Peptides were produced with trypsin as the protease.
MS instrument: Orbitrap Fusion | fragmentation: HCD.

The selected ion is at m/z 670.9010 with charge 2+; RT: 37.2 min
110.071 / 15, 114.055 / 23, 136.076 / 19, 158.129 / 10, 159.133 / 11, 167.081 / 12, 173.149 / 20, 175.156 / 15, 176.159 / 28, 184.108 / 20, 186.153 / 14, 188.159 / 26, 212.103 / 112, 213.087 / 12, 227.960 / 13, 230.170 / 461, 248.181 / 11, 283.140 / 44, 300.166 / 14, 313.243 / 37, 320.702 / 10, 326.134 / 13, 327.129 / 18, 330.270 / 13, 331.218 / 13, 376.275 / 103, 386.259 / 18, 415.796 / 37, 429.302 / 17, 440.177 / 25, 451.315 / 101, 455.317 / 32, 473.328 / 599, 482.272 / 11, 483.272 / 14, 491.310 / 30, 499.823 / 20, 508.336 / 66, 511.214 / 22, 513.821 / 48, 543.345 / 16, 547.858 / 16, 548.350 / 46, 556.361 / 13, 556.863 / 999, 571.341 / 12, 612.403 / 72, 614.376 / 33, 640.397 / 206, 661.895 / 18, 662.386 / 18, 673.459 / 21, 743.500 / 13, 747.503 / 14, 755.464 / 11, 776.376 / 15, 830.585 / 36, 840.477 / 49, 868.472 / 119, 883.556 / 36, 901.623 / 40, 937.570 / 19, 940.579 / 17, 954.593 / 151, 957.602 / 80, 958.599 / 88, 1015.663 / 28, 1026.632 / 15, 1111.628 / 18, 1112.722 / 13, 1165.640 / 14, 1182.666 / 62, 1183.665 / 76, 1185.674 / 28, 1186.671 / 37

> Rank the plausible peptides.
[Acetyl]-ADPNAK[TMT6plex]PK[TMT6plex] 0.99

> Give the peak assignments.
ion	m/z
y(6)++	556.86
y(2)+	473.33
whole tag	230.17
PNAK[TMT6plex] internal	640.40
b(6)+	868.47
PN internal	212.10
y(1)+	376.28
y(4)++	451.32
y(5)++	508.34
a(6)+	840.48
y(6)-NH3++	548.35
PNA internal	283.14
y(4)+	901.62
y(3)+	830.59
y(7)++	614.38
y(2)-H2O+	455.32
y(5)+	1015.66
b(4)+	440.18
b(1)+	114.06
b(5)+	511.21
PN-CO internal	184.11
y(5)-NH3++	499.82
p-NH3++	662.39
p-H2O++	661.90
DPN internal	327.13
AK[TMT6plex] internal	429.30
NAK[TMT6plex] internal	543.35
b(3)+	326.13
y(6)+	1112.72
DP internal	213.09

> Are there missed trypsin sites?
It has none.

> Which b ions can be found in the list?
b1, b3, b4, b5 and b6.

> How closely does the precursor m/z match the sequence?
Against the calculated m/z of 670.9005, the error is +0.7 ppm.